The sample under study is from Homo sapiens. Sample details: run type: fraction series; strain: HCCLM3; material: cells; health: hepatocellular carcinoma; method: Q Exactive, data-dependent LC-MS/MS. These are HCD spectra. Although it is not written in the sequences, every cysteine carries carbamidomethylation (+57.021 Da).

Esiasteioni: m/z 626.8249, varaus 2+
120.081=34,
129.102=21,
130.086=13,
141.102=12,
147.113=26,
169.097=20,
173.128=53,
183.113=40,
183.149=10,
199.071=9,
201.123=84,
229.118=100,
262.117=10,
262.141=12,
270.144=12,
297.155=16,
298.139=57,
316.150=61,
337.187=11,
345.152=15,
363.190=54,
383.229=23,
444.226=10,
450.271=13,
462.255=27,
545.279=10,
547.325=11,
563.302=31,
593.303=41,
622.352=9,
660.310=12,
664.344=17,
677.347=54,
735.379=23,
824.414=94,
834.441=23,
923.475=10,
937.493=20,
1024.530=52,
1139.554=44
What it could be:
1. IDSLFNTVTDK	99%
Calculated monoisotopic mass: 1251.6347 Da | Precursor mass error: +0.5 ppm | Share of listed intensity explained: 67% | Organism: Homo sapiens | Observed mass: 1251.635 Da
Fragment matches:
120.081=34 = F immonium,
129.102=21 = y1-18,
130.086=13 = y1-17,
141.102=12 = unknown,
147.113=26 = y1,
169.097=20 = unknown,
173.128=53 = unknown,
183.113=40 = unknown,
183.149=10 = unknown,
199.071=9 = unknown,
201.123=84 = a2,
229.118=100 = b2,
262.117=10 = internal FN,
262.141=12 = y2,
270.144=12 = unknown,
297.155=16 = unknown,
298.139=57 = b3-18,
316.150=61 = b3,
337.187=11 = unknown,
345.152=15 = unknown,
363.190=54 = y3,
383.229=23 = unknown,
444.226=10 = unknown,
450.271=13 = unknown,
462.255=27 = y4,
545.279=10 = unknown,
547.325=11 = unknown,
563.302=31 = y5,
593.303=41 = unknown,
622.352=9 = unknown,
660.310=12 = unknown,
664.344=17 = unknown,
677.347=54 = y6,
735.379=23 = unknown,
824.414=94 = y7,
834.441=23 = unknown,
923.475=10 = unknown,
937.493=20 = y8,
1024.530=52 = y9,
1139.554=44 = y10